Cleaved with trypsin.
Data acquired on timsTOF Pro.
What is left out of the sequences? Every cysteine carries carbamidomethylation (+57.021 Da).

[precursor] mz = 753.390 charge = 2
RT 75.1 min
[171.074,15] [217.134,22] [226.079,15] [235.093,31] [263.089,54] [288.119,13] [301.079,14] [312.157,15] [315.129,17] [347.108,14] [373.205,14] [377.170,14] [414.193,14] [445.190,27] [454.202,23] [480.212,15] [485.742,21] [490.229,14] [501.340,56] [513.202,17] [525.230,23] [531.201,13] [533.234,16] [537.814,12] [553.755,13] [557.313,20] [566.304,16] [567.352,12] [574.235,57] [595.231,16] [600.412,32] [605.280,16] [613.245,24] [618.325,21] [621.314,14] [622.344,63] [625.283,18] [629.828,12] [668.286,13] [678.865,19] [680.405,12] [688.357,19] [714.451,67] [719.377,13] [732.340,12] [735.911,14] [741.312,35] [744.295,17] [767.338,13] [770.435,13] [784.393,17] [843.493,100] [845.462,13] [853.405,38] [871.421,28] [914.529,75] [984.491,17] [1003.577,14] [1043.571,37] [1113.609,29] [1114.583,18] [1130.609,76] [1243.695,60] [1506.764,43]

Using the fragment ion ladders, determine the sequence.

Neutral precursor mass: 1504.765 Da, from m/z 753.390 at charge 2+.

In the y series, reading runs from the C-terminus and begins at water plus a proton (19.018):
y ion 501.340: +482.322 = an unread stretch
y ion 600.412: +99.072 = V
y ion 714.451: +114.039 = N
y ion 843.493: +129.042 = E
y ion 914.529: +71.036 = A
y ion 1043.571: +129.042 = E
y ion 1130.609: +87.038 = S
y ion 1243.695: +113.086 = L/I
From the final y ion to the whole peptide (MH+): 262.08 = a gap that may be D + F, or D + M(+15.99), or M + M (this step gives no order)

These steps get as far as [gap 262.08]LSEAENV[gap 482.322], leaving the gaps open. Read L as L or I.

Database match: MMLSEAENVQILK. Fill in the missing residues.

The gap of 262.08 is MM, calculated 262.081.
The gap of 482.322 is QILK, calculated 482.322.
Its calculated mass is 1504.763 Da, and the precursor gives 1504.765.

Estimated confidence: very strong
Peak assignments: 235.093 is a2 | 263.089 is b2 | 288.119 is internal-SEA | 315.129 is internal-AEN | 445.190 is b4-H2O | 501.340 is y4 | 574.235 is b5-H2O | 600.412 is y5 | 622.344 is y11^2 | 678.865 is y12-H2O^2 | 714.451 is y6 | 843.493 is y7 | 914.529 is y8 | 1043.571 is y9 | 1130.609 is y10 | 1243.695 is y11